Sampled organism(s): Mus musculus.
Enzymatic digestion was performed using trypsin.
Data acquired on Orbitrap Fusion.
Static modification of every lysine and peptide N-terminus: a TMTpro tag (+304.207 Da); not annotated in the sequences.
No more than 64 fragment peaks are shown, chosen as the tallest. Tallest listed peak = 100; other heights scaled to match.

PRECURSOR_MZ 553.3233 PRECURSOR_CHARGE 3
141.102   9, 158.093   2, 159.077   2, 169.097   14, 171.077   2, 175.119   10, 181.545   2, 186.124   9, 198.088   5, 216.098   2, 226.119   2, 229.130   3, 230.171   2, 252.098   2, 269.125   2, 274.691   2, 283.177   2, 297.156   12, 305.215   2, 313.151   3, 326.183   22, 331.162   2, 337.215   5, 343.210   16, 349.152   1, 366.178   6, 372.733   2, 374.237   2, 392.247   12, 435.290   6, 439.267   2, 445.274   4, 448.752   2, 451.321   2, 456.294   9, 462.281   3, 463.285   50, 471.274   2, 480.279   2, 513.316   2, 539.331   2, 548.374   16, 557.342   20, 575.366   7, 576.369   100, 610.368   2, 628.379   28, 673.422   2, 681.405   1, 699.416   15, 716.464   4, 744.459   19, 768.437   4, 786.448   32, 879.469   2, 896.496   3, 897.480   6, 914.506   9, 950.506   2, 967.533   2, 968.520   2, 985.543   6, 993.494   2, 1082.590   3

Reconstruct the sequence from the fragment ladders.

The neutral mass is 1656.948 Da for the 3+ precursor at m/z 553.3233.

From a start of water plus a proton (19.018), the y ions read from the C-terminal end:
y1 175.119: +156.101 = R
y3 343.210: +168.091 = a gap (could be A + P, in either order)
y4 456.294: +113.084 = L/I
y5 557.342: +101.048 = T
y6 628.379: +71.037 = A
y7 699.416: +71.037 = A
y8 786.448: +87.032 = S
y9 914.506: +128.058 = Q
y10 985.543: +71.037 = A
y11 1082.590: +97.047 = P
The gap from the last y ion to the whole peptide (MH+) is 575.37, which corresponds to unidentified residues

Starting from a proton (1.007), the b series reads from the N-terminus:
b1 392.247: +391.240 = S with the terminal +304.21
b2 463.285: +71.038 = A
b3 576.369: +113.084 = L/I
b4 673.422: +97.053 = P
b5 744.459: +71.037 = A

These steps get as far as SALPAQSAATL<gap 168.091>R, leaving the gaps open. Each L may be isoleucine.

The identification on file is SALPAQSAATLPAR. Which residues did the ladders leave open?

Gap 168.091 -> PA (168.090)
Whole peptide: calculated 1656.948 Da, measured 1656.948.

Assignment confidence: very strong
Peak identities: 576.369 is b3, 463.285 is b2, 786.448 is y8, 628.379 is y6, 326.183 is y3-NH3, 557.342 is y5, 744.459 is b5, 548.374 is a3, 343.210 is y3, 699.416 is y7, 169.097 is int PA, 392.247 is b1, 297.156 is int PAQ, 175.119 is y1, 914.506 is y9, 141.102 is int PA-CO, 456.294 is y4, 985.543 is y10, 897.480 is y9-NH3, 435.290 is a2, 198.088 is int QS-H2O, 768.437 is y8-H2O, 445.274 is b2-H2O, 716.464 is a5, 229.130 is y2-NH3, 1082.590 is y11, 896.496 is y9-H2O, 610.368 is y6-H2O, 967.533 is y10-H2O, 673.422 is b4, 448.752 is y9-H2O²⁺, 439.267 is y4-NH3, 331.162 is int SAAT, 216.098 is int QS, 539.331 is y5-H2O, 158.093 is y1-NH3, 305.215 is whole tag, 159.077 is int SA, 968.520 is y10-NH3, 681.405 is y7-H2O